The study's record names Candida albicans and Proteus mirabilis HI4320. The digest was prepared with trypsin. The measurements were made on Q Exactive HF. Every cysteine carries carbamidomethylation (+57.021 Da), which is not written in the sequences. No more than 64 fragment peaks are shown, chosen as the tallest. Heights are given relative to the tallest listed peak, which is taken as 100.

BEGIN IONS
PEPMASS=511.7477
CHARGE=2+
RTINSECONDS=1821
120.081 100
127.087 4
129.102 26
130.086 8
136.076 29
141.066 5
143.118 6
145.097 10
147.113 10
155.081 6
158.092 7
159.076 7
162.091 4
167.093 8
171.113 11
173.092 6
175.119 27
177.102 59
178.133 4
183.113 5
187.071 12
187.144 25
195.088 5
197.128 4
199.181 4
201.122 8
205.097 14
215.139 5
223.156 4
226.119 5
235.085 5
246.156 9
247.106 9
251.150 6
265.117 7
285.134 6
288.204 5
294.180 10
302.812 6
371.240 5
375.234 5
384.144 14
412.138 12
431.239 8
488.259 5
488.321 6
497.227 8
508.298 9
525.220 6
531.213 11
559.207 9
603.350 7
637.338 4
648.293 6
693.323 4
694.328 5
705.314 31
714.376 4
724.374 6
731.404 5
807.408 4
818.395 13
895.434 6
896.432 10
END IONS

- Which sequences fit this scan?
  #1 GFLGCGHFK, confident

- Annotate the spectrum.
  y1 at 147.11, y2 at 294.18, y3 at 431.24, y4 at 488.26, y5 at 648.29, y6 at 705.31, y7 at 818.40, b2 at 205.10, y1-H2O at 129.10, y1-NH3 at 130.09, a2 at 177.10, internal GCGH at 412.14, imm. F at 120.08